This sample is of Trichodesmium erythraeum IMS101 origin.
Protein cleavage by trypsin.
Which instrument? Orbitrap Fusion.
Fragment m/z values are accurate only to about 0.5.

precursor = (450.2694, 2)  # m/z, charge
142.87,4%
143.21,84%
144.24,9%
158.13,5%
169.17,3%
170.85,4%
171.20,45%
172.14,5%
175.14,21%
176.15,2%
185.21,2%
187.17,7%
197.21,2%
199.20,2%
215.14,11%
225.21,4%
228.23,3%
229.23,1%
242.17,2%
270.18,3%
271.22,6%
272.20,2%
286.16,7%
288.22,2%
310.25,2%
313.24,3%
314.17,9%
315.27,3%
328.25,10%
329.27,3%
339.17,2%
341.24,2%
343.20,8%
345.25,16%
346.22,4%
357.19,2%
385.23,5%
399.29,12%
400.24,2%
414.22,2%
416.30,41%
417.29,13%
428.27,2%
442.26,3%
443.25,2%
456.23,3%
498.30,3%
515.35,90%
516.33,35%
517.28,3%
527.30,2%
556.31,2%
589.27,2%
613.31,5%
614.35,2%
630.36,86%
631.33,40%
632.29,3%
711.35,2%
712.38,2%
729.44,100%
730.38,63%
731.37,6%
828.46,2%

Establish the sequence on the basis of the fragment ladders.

For precursor m/z 450.2694 and charge 2+: neutral mass 898.524 Da.

y ions, from the C-terminus, starting at water plus a proton (19.018):
y1 175.14: +156.12 = R
y2 288.22: +113.08 = L/I
y3 345.25: +57.03 = G
y4 416.30: +71.05 = A
y5 515.35: +99.05 = V
y6 630.36: +115.01 = D
y7 729.44: +99.08 = V
Delta (MH+ - last y): 170.09 = maybe A + V, or G + L/I; order not shown

b ladder from the N-terminus, baseline proton = 1.007:
b2 171.20: +170.19 = maybe A + V, or G + L/I; order not shown
b4 385.23: +214.03 = maybe D + V, or L/I + T; order not shown

Result: [170.19]VDVAGLR, incomplete where a mass is shown. Each L may be isoleucine.

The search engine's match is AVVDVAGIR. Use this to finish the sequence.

170.19 = AV (calculated 170.106)
The peptide's calculated mass is 898.524 Da.

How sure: 99%
Explained peaks: y7 (729.44) | y5 (515.35) | y6 (630.36) | a2 (143.21) | b2 (171.20) | y4 (416.30) | y6 M+1 (631.33) | y5 M+1 (516.33) | y1 (175.14) | y3 (345.25) | y4 M+1 (417.29) | y4-NH3 (399.29) | y3-NH3 (328.25) | y2-NH3 (271.22) | b4 (385.23) | y1-NH3 (158.13) | y6-NH3 (613.31) | y5-NH3 (498.30) | y4-NH3 M+1 (400.24) | y2 (288.22) | y7-NH3 (712.38) | a4 (357.19) | a3 (242.17) | y7-H2O (711.35) | y6-NH3 M+1 (614.35)